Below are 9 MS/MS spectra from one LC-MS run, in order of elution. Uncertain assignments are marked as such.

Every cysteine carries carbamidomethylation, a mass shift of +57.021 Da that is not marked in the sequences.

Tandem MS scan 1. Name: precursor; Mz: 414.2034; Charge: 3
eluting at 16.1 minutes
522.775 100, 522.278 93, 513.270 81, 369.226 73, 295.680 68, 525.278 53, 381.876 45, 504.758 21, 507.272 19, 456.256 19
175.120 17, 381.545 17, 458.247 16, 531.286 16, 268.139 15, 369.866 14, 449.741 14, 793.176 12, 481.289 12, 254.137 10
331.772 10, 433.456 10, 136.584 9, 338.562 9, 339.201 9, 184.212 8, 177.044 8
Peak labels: none made
Peptide: unknown

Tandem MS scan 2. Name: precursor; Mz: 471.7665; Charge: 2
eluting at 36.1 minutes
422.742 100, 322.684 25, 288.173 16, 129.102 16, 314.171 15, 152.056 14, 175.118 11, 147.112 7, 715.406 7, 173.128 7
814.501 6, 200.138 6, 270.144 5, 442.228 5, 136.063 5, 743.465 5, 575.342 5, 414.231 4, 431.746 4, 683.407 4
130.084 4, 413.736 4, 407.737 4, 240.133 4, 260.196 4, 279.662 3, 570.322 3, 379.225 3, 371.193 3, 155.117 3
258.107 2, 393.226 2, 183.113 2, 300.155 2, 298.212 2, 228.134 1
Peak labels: none made
Peptide: unknown

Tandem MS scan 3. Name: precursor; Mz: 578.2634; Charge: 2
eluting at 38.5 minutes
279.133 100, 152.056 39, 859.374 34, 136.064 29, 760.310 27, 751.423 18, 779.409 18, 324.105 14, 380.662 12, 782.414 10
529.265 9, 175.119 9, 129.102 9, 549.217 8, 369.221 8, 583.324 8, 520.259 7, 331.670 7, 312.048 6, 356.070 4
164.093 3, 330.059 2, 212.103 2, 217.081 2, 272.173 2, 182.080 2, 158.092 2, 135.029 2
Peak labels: none made
Peptide: not identified

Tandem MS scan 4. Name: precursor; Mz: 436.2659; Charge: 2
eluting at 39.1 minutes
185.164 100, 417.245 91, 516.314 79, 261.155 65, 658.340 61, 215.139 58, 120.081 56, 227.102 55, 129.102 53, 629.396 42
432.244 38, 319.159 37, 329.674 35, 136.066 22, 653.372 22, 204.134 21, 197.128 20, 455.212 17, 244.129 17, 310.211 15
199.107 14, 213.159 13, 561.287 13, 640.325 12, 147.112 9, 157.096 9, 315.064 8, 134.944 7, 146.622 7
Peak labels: none made
Peptide: not identified

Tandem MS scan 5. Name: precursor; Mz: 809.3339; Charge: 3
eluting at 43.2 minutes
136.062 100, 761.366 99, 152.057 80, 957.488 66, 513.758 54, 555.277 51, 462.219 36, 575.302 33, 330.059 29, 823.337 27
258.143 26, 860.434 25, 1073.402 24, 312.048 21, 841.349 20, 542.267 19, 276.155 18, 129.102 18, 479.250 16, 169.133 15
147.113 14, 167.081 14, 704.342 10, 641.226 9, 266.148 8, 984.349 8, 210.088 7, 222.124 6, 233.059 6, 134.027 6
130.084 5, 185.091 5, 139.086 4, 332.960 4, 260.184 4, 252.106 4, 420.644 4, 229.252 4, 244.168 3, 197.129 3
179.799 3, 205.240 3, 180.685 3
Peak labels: none made
Peptide: no peptide assigned

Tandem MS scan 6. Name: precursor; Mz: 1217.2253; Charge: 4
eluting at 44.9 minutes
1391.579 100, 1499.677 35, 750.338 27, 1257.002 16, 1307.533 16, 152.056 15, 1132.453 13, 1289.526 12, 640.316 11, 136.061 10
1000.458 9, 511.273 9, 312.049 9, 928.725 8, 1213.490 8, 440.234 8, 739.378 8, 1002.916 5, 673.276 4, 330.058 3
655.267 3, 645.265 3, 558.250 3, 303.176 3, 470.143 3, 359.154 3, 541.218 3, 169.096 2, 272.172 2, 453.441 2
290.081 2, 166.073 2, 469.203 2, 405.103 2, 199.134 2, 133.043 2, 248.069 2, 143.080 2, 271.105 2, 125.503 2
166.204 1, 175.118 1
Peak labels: none made
Peptide: unassigned

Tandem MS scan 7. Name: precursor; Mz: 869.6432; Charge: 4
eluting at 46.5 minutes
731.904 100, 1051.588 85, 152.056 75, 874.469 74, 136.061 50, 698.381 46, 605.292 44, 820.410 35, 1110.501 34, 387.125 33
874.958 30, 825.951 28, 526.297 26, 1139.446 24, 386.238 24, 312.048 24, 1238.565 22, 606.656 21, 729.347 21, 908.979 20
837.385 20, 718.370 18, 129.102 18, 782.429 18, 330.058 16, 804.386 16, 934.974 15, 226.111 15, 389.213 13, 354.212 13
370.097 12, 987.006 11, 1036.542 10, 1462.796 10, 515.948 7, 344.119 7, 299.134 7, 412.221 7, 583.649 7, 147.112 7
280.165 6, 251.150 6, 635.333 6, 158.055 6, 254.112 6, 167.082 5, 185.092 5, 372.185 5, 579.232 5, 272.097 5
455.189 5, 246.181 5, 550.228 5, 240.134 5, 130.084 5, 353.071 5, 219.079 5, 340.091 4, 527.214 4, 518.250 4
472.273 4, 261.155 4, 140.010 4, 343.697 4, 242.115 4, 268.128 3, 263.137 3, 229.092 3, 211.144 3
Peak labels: y1 +K = 147.11, y4 +PAA = 386.24, y7 +PSQ = 698.38, y10 +PQK = 1051.59, y10++ = 526.30, y14 = 1462.80, y14++ = 731.90, y15++ +T = 782.43, y16++ +S = 825.95, y17++ +P = 874.47, b3 +ATS[+79.9663] = 340.09, b5 +PL = 550.23, y1-H2O = 129.10, y1-NH3 = 130.08, y18-H3PO4++ = 908.98, b3-H3PO4 = 242.12, b11-H2O = 1139.45, int. PS-H2O = 167.08, int. PS = 185.09, int. PL = 211.14, int. SM = 219.08, int. PAA = 240.13, int. PSN = 299.13, int. PQK = 354.21, int. PSNI = 412.22
Peptide: ATS[+79.9663]PLCTSTASMVSSS[+79.9663]PSTPSNIPQKPSQPAAK
Confidence: leaning, 70%
Other candidates: AT[+79.9663]SPLCTSTASMVSSS[+79.9663]PSTPSNIPQKPSQPAAK (doubtful, 10%); anything else (doubtful, 20%)
Same sequence; the site is what is uncertain.

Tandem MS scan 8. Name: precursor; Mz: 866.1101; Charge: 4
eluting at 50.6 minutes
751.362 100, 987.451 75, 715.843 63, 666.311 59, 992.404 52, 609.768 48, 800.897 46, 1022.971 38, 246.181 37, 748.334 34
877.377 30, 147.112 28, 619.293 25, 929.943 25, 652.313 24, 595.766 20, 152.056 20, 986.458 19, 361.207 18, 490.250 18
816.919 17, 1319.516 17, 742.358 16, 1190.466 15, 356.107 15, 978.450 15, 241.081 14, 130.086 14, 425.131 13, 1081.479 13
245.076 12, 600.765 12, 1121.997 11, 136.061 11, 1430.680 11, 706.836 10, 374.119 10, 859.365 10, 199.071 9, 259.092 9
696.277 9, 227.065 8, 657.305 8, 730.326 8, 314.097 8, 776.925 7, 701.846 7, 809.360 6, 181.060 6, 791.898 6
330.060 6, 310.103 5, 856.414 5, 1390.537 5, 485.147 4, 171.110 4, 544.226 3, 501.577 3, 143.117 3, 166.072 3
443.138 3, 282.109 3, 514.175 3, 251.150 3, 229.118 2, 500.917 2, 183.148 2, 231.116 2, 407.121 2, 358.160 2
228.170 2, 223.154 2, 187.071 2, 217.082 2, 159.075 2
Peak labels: none made
Peptide: unassigned

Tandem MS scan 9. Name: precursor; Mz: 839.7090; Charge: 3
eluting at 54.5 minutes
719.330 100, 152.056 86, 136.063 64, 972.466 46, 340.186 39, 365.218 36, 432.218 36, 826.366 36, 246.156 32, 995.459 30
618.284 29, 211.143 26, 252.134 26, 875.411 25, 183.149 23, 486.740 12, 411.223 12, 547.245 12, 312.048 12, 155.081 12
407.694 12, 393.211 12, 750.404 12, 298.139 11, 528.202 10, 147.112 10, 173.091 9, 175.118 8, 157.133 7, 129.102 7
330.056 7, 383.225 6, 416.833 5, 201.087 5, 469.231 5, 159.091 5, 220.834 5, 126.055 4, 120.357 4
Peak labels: none made
Peptide: unidentified

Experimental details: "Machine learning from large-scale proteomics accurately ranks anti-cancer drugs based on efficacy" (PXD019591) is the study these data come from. Taxonomy: Homo sapiens. Sample conditions: material: cancer cell line. For digestion, trypsin was used. Spectra were acquired on Q Exactive Plus.